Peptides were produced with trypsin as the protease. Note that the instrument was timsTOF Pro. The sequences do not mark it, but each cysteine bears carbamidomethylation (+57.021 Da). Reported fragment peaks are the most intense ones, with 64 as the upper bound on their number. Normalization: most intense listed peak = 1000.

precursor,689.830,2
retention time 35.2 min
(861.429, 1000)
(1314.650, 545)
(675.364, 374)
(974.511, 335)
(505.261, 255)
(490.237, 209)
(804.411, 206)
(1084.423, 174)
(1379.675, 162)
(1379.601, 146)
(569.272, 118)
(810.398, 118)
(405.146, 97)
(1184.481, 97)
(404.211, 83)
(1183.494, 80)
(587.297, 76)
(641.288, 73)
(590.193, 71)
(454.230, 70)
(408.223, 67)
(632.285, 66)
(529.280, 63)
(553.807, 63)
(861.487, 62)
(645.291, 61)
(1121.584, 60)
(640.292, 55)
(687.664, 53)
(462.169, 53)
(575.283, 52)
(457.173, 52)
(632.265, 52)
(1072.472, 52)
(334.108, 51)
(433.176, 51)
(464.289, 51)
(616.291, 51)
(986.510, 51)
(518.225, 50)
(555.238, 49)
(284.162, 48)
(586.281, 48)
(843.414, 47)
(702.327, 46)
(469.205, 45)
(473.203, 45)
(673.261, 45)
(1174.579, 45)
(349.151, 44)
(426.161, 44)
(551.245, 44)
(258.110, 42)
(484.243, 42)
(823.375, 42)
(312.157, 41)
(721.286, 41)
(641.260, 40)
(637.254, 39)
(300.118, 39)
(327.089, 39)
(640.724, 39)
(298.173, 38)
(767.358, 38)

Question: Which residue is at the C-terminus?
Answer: Lysine (K)

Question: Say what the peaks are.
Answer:
- y4, 404.211
- y5, 505.261
- y7, 675.364
- y8, 804.411
- y9, 861.429
- y10, 974.511
- b3, 258.110
- b4, 405.146
- b5, 518.225
- y9-H2O, 843.414
- b5-CH4SO, 454.230
- b7-CH4SO, 640.292
- b9-CH4SO, 810.398
- int ADM(ox), 334.108
- int DM(ox)LG, 433.176

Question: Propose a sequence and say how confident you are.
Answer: AADM(ox)LGEGLTGEAK [99%]